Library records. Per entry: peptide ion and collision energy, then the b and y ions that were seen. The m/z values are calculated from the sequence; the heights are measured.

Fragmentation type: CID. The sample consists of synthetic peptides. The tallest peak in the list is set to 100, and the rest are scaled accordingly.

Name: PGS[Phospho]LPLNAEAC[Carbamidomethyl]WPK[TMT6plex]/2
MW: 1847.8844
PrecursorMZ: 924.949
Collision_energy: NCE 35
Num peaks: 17
376.276 6 y1
473.328 16 y2
645.301 1 b6
659.408 6 y3
707.871 8 y10(2+)
759.344 2 b7
764.413 4 y11(2+)
819.438 6 y4
830.381 27 b8
847.912 3 y12(2+)
876.423 100 y13(2+)
890.476 9 y5
1019.518 6 y6
1090.555 6 y7
1204.598 5 y8
1376.570 1 b12
1414.735 19 y10

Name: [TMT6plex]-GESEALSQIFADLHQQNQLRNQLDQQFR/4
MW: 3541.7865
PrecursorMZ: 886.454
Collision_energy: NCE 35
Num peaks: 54
416.234 2 b2
503.266 2 b3
578.305 36 y4
602.813 3 y9(2+)
632.309 17 b4
651.665 13 y15(3+)
659.355 3 y10(2+)
689.359 17 y16(3+)
693.331 3 y5
703.346 44 b5
723.384 2 y11(2+)
727.702 4 y17(3+)
751.381 6 y18(3+)
780.406 7 y12(2+)
800.404 30 y19(3+)
806.416 3 y6
816.430 28 b6
832.433 6 b20(3+)
838.098 14 y20(3+)
844.435 9 y13(2+)
864.444 14 b14(2+)
870.447 6 b21(3+)
903.462 7 b7
908.464 14 y14(2+)
909.795 10 y22(3+)
928.473 8 b15(2+)
934.474 1 y7
947.490 3 y23(3+)
971.169 1 y24(3+)
976.994 52 y15(2+)
989.170 32 b24(3+)
992.502 3 b16(2+)
1014.183 4 y25(3+)
1031.521 25 b8
1033.536 32 y16(2+)
1043.194 1 y26(3+)
1048.517 3 y8
1049.524 3 b17(2+)
1074.543 3 b26(3+)
1091.049 37 y17(2+)
1113.553 1 b18(2+)
1123.566 5 b27(3+)
1126.568 44 y18(2+)
1144.605 12 b9
1170.095 1 b19(2+)
1200.102 100 y19(2+)
1248.146 2 b20(2+)
1256.644 27 y20(2+)
1291.673 3 b10
1320.673 5 y21(2+)
1362.710 3 b11
1364.189 5 y22(2+)
1477.737 9 b12
1590.821 4 b13

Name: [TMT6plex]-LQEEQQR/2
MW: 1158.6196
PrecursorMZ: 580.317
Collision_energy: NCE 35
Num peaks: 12
175.119 10 y1
303.178 5 y2
343.254 36 b1
431.236 47 y3
471.313 58 b2
560.279 59 y4
600.355 72 b3
689.321 16 y5
729.398 100 b4
817.380 47 y6
857.457 48 b5
985.515 41 b6

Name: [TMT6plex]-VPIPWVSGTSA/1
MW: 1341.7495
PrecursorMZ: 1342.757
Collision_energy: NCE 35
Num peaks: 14
426.291 2 b2
521.257 2 y6
539.375 43 b3
636.428 4 b4
707.336 2 y7
804.389 100 y8
822.508 32 b5
917.473 3 y9
921.576 41 b6
1008.608 20 b7
1014.525 67 y10
1065.629 8 b8
1166.677 26 b9
1253.709 25 b10